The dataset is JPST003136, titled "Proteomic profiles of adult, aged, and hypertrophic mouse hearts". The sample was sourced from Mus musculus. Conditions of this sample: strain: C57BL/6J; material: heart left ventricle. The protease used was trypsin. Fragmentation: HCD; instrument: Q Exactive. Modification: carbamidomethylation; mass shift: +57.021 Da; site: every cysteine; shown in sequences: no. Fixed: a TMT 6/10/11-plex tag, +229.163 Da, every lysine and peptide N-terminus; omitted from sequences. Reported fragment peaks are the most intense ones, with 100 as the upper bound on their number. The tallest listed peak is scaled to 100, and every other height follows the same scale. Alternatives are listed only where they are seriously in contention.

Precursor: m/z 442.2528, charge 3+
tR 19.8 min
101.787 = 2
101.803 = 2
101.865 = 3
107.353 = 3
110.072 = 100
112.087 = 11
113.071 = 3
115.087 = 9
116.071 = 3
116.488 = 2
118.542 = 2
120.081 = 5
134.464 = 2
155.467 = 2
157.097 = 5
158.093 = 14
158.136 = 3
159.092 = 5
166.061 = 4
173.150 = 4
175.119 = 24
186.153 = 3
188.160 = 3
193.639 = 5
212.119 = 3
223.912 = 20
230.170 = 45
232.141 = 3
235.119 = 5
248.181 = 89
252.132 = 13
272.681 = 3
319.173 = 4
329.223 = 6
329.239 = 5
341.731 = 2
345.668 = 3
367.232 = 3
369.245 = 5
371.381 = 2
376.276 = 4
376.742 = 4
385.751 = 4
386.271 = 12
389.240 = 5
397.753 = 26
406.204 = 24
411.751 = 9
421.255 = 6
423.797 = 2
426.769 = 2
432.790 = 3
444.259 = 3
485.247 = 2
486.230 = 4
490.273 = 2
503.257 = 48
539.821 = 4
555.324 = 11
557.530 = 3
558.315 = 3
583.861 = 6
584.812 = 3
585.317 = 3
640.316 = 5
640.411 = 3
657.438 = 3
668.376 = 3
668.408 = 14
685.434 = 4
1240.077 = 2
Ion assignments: {"110.072": "imm(H)", "112.087": "imm(R-NH3)", "158.093": "y1-NH3", "159.092": "imm(W)", "175.119": "y1", "193.639": "b1^2", "230.170": "whole tag", "232.141": "y2", "235.119": "int. HP", "252.132": "y5^2", "319.173": "y3", "386.271": "b1", "406.204": "y4", "411.751": "b4^2", "485.247": "y5-H2O", "486.230": "y5-NH3", "503.257": "y5", "555.324": "b2-NH3", "640.316": "y6", "657.438": "a3", "668.408": "b3-NH3", "685.434": "b3"}
Peptide call: RWIHPSSGR (confidence 99%)
Molecular formula: C56[13C]4H94N19[15N]O14; Calculated monoisotopic mass: 1323.7363 Da; Mass error: +0.2 ppm; Matched intensity: 55%; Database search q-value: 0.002; Protein: Adenylate kinase 4, mitochondrial (Ak4, Q9WUR9); Residues: 126-134; Measured neutral mass: 1323.737 Da; Order not shown by the fragments: W2-I3